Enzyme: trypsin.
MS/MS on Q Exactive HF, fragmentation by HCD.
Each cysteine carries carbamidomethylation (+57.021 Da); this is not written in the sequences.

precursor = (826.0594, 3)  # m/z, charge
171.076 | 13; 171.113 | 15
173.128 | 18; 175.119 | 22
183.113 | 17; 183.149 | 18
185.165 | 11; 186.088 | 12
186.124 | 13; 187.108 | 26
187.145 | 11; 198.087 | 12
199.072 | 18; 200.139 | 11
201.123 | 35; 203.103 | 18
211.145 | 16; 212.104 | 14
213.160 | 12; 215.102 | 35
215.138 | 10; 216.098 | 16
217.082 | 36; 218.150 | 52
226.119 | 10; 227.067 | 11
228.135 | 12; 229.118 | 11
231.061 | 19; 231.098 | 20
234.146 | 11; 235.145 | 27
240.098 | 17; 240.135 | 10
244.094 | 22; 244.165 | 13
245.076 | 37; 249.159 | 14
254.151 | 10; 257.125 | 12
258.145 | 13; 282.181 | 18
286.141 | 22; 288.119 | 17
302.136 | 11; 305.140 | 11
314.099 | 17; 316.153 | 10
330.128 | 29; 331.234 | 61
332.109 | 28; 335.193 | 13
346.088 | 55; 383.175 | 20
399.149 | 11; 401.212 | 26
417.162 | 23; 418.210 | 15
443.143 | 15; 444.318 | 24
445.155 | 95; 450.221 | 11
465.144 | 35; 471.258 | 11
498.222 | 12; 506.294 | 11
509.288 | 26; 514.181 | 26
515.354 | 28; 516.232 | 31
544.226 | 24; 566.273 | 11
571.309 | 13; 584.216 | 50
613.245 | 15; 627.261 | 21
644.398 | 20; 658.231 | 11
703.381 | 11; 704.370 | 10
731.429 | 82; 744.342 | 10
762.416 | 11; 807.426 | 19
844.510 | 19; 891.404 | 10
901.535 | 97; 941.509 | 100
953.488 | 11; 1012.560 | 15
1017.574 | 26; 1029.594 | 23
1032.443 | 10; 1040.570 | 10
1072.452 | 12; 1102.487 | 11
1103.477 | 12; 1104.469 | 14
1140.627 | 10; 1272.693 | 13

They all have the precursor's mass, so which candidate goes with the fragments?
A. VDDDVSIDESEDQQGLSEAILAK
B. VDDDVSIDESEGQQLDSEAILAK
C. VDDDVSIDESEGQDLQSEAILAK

Candidate A.

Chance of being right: 99%
What each peak is: {"y2": 218.150, "y3": 331.234, "y4": 444.318, "y5": 515.354, "y6": 644.398, "y7": 731.429, "y8": 844.510, "y9": 901.535, "y10": 1029.594, "b2": 215.102, "b3": 330.128, "b4": 445.155, "b5": 544.226, "b7": 744.342, "y2-H2O": 200.139, "y2-NH3": 201.123, "y10-NH3": 1012.560, "y10-H2O++": 506.294, "y11-NH3": 1140.627, "b6-H2O": 613.245, "a2": 187.108, "a3": 302.136, "a4": 417.162, "a5": 516.232, "internal-GLS-H2O": 240.135, "internal-GLS": 258.145, "internal-SEA": 288.119, "internal-DES-H2O": 314.099, "internal-SID": 316.153, "internal-DES": 332.109, "internal-DDD": 346.088}